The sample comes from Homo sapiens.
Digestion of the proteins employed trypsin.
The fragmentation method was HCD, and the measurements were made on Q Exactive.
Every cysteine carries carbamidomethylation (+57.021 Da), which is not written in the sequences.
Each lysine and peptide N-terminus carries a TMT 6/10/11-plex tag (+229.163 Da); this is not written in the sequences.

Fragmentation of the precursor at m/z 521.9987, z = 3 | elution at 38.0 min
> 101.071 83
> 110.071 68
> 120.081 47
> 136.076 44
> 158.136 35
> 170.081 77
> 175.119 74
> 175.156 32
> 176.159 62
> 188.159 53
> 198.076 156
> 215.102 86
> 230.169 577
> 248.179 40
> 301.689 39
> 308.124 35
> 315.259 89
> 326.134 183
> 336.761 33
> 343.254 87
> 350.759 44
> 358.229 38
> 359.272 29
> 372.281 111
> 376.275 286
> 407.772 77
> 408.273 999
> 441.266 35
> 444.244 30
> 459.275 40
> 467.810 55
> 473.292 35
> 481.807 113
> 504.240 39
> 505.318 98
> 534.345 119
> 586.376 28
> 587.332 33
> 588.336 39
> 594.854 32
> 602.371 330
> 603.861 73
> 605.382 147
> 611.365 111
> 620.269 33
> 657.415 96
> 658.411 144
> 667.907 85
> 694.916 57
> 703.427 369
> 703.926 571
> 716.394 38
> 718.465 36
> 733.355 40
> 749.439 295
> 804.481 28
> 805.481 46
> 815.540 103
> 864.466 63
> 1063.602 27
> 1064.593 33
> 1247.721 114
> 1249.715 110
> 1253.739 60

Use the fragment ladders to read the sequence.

The neutral mass is 1562.974 Da for the 3+ precursor at m/z 521.9987.

y series, read from the C-terminus, beginning at water plus a proton (19.018):
y1 376.275: +357.257 = K(+229.16)
y2 505.318: +129.043 = E
y3 602.371: +97.053 = P
y4 749.439: +147.068 = F
y5 864.466: +115.027 = D
Delta (MH+ - last y): 699.52 = tentatively K(+229.16) + L/I, after taking off the terminal +229.16, order unknown

b series, N-terminal end first, starting from the mass of a proton (1.007):
b1 343.254: +342.247 = L/I with the terminal +229.16
b3 815.540: +472.286 = tentatively D + K(+229.16), order unknown

Joining the ladders at b 343.254 and y 864.466: 357.27 = K(+229.16)

Result: IKDFPEK, 1562.964 Da (calculated). These steps cannot tell L from I.

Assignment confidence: 90%
Fragment assignments:
  120.08 F immonium
  230.17 tag ion
  301.69 y3++
  315.26 a1
  343.25 b1
  350.76 b2++
  376.28 y1
  408.27 b3++
  473.29 b4-NH3++
  481.81 b4++
  505.32 y2
  594.85 b6++
  602.37 y3
  611.37 y6++
  749.44 y4
  815.54 b3
  864.47 y5